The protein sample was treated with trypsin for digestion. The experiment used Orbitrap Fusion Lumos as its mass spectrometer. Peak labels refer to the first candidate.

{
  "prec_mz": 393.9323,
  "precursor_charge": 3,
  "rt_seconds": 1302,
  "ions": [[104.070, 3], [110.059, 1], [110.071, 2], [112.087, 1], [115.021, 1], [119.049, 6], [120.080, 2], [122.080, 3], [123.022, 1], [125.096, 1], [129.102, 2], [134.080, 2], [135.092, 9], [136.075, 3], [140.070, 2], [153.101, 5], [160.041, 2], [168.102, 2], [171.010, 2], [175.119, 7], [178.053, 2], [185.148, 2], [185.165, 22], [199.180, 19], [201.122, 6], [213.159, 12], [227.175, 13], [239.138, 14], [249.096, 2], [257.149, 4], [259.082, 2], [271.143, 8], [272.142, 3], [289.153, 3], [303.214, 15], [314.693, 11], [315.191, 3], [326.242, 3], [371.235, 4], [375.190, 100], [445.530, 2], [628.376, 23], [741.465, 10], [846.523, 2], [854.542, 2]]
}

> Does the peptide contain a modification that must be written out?
None to report.

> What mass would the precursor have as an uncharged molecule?
1178.775 Da, i.e. (m/z − 1.00728) × 3.

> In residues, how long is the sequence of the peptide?
10 amino acid residues.

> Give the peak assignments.
* 175.119 = y1 +R
* 303.214 = y2 +K
* 628.376 = y5 +PLD
* 314.693 = y5(2+)
* 741.465 = y6 +L
* 371.235 = y6(2+)
* 854.542 = y7 +I
* 213.159 = b2 +IV
* 326.242 = b3 +L
* 185.165 = a2
* 112.087 = imm(R-NH3)

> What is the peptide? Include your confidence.
IVLILPLDKR
Conf.: 99%
Next best: none

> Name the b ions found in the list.
b2 and b3.